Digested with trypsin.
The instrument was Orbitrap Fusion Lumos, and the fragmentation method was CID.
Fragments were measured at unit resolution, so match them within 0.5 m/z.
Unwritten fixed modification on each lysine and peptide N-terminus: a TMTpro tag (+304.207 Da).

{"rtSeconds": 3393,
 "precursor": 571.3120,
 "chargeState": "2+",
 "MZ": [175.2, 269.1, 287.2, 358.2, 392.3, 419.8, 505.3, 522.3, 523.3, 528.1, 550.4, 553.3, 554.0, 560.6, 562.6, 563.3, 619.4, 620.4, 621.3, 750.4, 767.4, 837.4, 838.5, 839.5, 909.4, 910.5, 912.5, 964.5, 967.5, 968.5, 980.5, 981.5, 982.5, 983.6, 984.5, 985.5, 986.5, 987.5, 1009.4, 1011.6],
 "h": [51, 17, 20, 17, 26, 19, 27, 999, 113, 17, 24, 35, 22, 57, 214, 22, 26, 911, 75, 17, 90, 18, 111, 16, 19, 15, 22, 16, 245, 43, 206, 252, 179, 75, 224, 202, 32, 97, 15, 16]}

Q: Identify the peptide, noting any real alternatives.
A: SLDFAER, probability 98%

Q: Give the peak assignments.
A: 175.2 [y1], 392.3 [b1], 505.3 [b2], 522.3 [y4], 523.3 [y4 isotope], 562.6 [parent-H2O++], 619.4 [y5-H2O], 620.4 [b3], 621.3 [b3 isotope], 767.4 [b4], 838.5 [b5], 839.5 [b5 isotope], 967.5 [b6], 968.5 [b6 isotope]

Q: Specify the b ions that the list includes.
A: b1, b2, b3, b4, b5 and b6.

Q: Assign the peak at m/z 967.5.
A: m/z 967.5 corresponds to b6, i.e. the first 6 residues (SLDFAE), charge 1+.

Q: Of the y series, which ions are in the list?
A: y1 and y4.

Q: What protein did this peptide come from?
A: Large ribosomal subunit protein uL2 (RpL8, Q9V3G1), residues 31 to 37.